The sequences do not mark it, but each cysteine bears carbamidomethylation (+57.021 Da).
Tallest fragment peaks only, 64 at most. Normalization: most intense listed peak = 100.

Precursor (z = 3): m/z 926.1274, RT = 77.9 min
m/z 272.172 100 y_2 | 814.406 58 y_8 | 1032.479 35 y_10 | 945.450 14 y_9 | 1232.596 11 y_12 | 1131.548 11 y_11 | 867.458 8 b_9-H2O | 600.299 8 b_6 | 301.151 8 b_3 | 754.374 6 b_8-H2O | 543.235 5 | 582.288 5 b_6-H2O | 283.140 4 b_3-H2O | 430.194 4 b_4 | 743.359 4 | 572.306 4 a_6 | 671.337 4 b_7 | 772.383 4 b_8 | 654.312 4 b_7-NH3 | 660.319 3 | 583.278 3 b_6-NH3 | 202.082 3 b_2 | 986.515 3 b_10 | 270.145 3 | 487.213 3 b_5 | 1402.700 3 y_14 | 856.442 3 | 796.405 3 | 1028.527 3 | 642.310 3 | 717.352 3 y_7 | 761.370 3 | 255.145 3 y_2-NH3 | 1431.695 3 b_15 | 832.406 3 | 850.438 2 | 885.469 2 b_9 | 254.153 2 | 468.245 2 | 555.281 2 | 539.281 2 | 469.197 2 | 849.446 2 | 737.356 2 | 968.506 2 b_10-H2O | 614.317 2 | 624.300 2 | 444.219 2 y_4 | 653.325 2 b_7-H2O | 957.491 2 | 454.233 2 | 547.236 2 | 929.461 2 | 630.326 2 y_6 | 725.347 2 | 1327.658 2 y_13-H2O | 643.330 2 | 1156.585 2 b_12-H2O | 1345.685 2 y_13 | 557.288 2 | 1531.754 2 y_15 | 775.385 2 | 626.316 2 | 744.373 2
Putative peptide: NSVEGIATITSTAEGLTVSMPSSVGDPR (0.99)
Mods: none
Monoisotopic mass: 2775.3597 Da
Intensity explained: 82%
Bond coverage: 21 of 27
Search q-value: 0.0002
Protein: Putative lipoprotein (PBR_1569, D8DU09)
Taxon: Segatella baroniae

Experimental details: The sample material stems from Segatella baroniae B14. Sample conditions: strain: B14; material: cells; medium: M2-B. Enzyme used for proteolysis: trypsin. The peptide ions were fragmented by HCD; the mass spectrometer was Q Exactive HF.